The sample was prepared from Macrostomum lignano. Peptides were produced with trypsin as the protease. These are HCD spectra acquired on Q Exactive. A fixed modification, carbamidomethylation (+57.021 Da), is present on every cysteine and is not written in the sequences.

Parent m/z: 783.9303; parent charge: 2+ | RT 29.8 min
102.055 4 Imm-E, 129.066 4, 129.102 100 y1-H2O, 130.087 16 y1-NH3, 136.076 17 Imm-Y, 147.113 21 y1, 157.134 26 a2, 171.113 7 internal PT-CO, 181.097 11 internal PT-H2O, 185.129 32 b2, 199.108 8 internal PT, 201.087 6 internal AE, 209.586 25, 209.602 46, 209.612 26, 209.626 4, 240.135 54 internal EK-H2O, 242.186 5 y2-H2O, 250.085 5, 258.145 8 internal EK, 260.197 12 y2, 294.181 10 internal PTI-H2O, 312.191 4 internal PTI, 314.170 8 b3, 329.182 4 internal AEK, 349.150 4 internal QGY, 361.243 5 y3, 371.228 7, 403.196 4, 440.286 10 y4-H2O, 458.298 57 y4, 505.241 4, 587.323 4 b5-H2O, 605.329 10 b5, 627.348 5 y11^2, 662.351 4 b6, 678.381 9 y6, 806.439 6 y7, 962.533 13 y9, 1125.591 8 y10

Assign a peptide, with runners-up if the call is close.
LAEKYGVQGYPTIK (99%)

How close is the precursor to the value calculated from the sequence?
The theoretical m/z is 783.9299, which gives an error of +0.4 ppm.

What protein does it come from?
Protein disulfide-isomerase (A0A1I8HRX2), residues 92 to 105 (not unique: other genes encoding it, 1).